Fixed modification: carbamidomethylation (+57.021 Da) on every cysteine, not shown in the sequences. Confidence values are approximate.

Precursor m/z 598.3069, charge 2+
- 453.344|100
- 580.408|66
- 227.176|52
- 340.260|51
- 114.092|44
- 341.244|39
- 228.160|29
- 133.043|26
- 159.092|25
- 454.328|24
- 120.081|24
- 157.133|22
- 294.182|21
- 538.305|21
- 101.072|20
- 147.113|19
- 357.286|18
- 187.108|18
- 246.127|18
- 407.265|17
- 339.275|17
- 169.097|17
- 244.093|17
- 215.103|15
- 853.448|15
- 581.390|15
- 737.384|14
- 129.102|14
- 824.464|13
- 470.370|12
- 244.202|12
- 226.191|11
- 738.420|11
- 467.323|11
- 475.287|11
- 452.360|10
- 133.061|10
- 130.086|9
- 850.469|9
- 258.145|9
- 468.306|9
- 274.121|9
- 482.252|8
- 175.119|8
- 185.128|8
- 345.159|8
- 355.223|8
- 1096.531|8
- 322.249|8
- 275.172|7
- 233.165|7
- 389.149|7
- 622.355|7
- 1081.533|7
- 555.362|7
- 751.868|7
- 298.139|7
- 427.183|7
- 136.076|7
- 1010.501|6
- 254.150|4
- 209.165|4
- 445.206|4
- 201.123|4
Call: VDQDTVMLFK, 0.99
Monoisotopic mass: 1194.5955 Da
Precursor error: +3.2 ppm
Explained intensity: 20%
Bond coverage: 8 of 9
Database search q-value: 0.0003
Order not shown by the fragments: T5-V6
Ion assignments:
- 453.344|100 <?>
- 580.408|66 <?>
- 227.176|52 <?>
- 340.260|51 <?>
- 114.092|44 <?>
- 341.244|39 <?>
- 228.160|29 <?>
- 133.043|26 <?>
- 159.092|25 <?>
- 454.328|24 <?>
- 120.081|24 <imm F>
- 157.133|22 <?>
- 294.182|21 <y2>
- 538.305|21 <y4>
- 101.072|20 <imm Q>
- 147.113|19 <y1>
- 357.286|18 <?>
- 187.108|18 <a2>
- 246.127|18 <?>
- 407.265|17 <y3>
- 339.275|17 <?>
- 169.097|17 <?>
- 244.093|17 <?>
- 215.103|15 <b2>
- 853.448|15 <y7>
- 581.390|15 <?>
- 737.384|14 <?>
- 129.102|14 <y1-H2O>
- 824.464|13 <?>
- 470.370|12 <?>
- 244.202|12 <?>
- 226.191|11 <?>
- 738.420|11 <y6>
- 467.323|11 <?>
- 475.287|11 <?>
- 452.360|10 <?>
- 133.061|10 <?>
- 130.086|9 <y1-NH3>
- 850.469|9 <?>
- 258.145|9 <?>
- 468.306|9 <?>
- 274.121|9 <?>
- 482.252|8 <y8-H2O^2+>
- 175.119|8 <?>
- 185.128|8 <?>
- 345.159|8 <?>
- 355.223|8 <?>
- 1096.531|8 <y9>
- 322.249|8 <?>
- 275.172|7 <?>
- 233.165|7 <?>
- 389.149|7 <?>
- 622.355|7 <?>
- 1081.533|7 <?>
- 555.362|7 <?>
- 751.868|7 <?>
- 298.139|7 <?>
- 427.183|7 <?>
- 136.076|7 <?>
- 1010.501|6 <?>
- 254.150|4 <?>
- 209.165|4 <?>
- 445.206|4 <?>
- 201.123|4 <?>
Further peaks fit a co-eluting peptide: IACLDFSLQK (2+, m/z 597.81): 185.128 b2 | 275.172 y2 | 345.159 b3 | 475.287 y4 | 622.355 y5 | 737.384 y6 | 850.469 y7 | 1010.501 y8 | 1081.533 y9

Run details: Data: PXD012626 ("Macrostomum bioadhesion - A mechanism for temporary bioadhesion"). The biological material was derived from Macrostomum lignano. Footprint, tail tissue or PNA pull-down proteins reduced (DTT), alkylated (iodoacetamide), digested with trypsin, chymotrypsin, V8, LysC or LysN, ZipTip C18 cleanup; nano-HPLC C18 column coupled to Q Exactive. The sample: strain: DV1; material: tail tissue; extract: deglycosylated. Digest: trypsin. Which instrument and fragmentation? Q Exactive and HCD.